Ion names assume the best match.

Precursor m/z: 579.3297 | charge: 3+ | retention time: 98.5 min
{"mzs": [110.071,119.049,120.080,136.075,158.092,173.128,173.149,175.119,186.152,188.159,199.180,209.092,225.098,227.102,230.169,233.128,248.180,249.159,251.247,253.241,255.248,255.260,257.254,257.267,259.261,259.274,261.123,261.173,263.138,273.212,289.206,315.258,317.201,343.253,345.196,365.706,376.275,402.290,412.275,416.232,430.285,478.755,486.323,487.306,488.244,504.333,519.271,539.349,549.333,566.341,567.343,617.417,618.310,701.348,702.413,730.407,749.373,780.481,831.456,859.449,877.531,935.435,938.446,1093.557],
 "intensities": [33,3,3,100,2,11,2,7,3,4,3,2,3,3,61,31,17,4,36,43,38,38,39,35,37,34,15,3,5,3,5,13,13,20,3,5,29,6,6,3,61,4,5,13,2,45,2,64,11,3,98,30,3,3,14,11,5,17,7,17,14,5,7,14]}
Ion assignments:
376.275 y1
504.333 y2
617.417 y3
780.481 y4
877.531 y5
343.253 b1
430.285 b2
567.343 b3
730.407 b4
365.706 b4²⁺
859.449 b5
478.755 b6²⁺
486.323 y2-H2O
487.306 y2-NH3
412.275 b2-H2O
549.333 b3-H2O
315.258 a1
402.290 a2
539.349 a3
702.413 a4
831.456 a5
209.092 internal EP-H2O
225.098 internal SH
227.102 internal EP
233.128 internal PY-CO
261.123 internal PY
110.071 immonium H
136.075 immonium Y
230.169 tag ion
Suggested sequence: [TMT6plex]-ISHYEPYIQK[TMT6plex]
Assignment confidence: confident
Modifications: a TMT 6/10/11-plex tag on the N-terminus and a TMT 6/10/11-plex tag on K10 | Formula: C76[13C]8H128N16[15N]2O21 | Monoisotopic mass: 1734.9711 Da | Explained intensity: 63% | Bond coverage: 9 of 9 | Measured neutral mass: 1734.967 Da | Order taken from the database: none

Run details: Taxon: Mytilus galloprovincialis. Experimental condition: material: oocytes; multiplexed conditions: seawater control, DMSO 1.5 M, ethylene glycol 1.5 M, each cryoprotectant with flash freezing or monitored slow freezing; fraction: 5. The digesting enzyme was trypsin. Instrument | LTQ Orbitrap Elite.